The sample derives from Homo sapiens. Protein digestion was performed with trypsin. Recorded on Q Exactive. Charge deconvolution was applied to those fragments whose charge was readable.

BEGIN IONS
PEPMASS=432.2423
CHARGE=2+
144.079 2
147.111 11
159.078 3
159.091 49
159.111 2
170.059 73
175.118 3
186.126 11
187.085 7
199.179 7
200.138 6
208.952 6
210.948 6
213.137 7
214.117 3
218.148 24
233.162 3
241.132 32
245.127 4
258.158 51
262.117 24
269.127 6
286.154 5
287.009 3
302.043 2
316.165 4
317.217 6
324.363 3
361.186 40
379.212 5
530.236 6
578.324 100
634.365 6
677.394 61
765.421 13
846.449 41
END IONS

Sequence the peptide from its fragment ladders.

Given a precursor m/z of 432.2423 and a charge of 2+, the neutral mass equals 862.470 Da.

y series, C-terminal residue first, counted from water plus a proton (19.018):
y1 147.111: +128.093 = K
y2 218.148: +71.037 = A
y3 317.217: +99.069 = V
y5 578.324: +261.107 = a gap consistent with F + N
y6 677.394: +99.070 = V
From the last y ion up to MH+: 186.08 = W

Result: WV[261.107 Da]VAK, incomplete where a mass is shown.

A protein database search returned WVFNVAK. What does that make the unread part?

- FN: calculated 261.111, observed 261.107
Whole peptide: calculated 862.470 Da, measured 862.470.

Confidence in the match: 0.99
Interpreted peaks: 147.111 (y1) | 218.148 (y2) | 317.217 (y3) | 578.324 (y5) | 677.394 (y6) | 286.154 (b2) | 200.138 (y2-H2O) | 530.236 (b4-NH3) | 258.158 (a2) | 214.117 (int NV) | 262.117 (int FN) | 361.186 (int VFN) | 159.091 (W immonium)